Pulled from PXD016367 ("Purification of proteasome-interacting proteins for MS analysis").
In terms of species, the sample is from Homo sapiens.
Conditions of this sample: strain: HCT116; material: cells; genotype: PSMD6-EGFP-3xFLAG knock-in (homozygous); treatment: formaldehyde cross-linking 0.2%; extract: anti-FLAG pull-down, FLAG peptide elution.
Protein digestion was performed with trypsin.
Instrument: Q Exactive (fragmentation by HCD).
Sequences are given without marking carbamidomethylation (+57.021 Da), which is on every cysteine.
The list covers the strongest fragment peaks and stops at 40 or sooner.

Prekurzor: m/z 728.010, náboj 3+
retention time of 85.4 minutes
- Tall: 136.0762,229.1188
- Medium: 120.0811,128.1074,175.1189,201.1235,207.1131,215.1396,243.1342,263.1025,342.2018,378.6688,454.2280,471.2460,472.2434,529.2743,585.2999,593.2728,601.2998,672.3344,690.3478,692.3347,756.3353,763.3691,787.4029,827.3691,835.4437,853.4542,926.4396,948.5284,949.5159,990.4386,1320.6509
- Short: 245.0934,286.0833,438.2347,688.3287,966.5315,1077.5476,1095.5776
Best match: [Acetyl]-ISGATFSVGSGSVYAYGVM[Oxidation]DR, probability 30%; alternatively something else, probability 70%
Measured neutral mass: 2181.008 Da
Peaks accounted for:
F immonium	120.0811
a1	128.1074
Y immonium	136.0762
y1	175.1189
a2	215.1396
b2	243.1342
y6++	378.6688
b5-H2O	454.2280
b5	472.2434
y5-CH4SO	529.2743
y5	593.2728
b6-H2O	601.2998
b7-H2O	688.3287
y6-CH4SO	692.3347
y6	756.3353
y7-CH4SO	763.3691
b8-H2O	787.4029
y7	827.3691
y8-CH4SO	926.4396
y8	990.4386